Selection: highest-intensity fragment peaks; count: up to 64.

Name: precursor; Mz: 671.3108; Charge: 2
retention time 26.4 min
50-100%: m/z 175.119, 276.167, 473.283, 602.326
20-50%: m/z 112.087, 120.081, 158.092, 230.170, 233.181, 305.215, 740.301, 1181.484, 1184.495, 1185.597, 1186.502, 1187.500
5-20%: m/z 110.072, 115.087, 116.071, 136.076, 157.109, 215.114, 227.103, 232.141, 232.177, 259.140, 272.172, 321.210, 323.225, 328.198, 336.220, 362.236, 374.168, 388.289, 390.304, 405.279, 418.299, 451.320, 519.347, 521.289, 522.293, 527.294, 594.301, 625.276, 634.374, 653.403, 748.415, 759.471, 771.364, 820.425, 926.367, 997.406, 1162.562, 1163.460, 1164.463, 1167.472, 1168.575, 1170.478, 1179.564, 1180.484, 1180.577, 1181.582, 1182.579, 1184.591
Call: (tmtpro)-GC(mmts)NDEGALGR
Reliability: 0.99
Modified residues: a TMTpro tag on the N-terminus and methylthio (MMTS) blocking on C2; Theoretical neutral mass: 1340.6138 Da; Precursor mass error: -5.0 ppm; Source protein: Regulator of chromosome condensation (RCC1, P18754); Position in protein: 92-101; Taxon: Homo sapiens; Observed mass: 1340.607 Da; Residues whose order the peaks leave open: C2-N3
Peak identities: 112.087 (R-NH3 immonium) | 157.109 (y1-H2O) | 158.092 (y1-NH3) | 175.119 (y1) | 215.114 (y2-NH3) | 232.141 (y2) | 305.215 (whole tag) | 328.198 (y3-NH3) | 362.236 (b1) | 473.283 (y5) | 602.326 (y6) | 625.276 (b3) | 740.301 (b4) | 926.367 (b6) | 997.406 (b7)

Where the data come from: Sample species: Homo sapiens. Sample conditions: strain: LNCaP; material: nuclear lysate. The enzyme used for digestion was trypsin. Fragmentation by HCD; spectra measured on Orbitrap Exploris 480.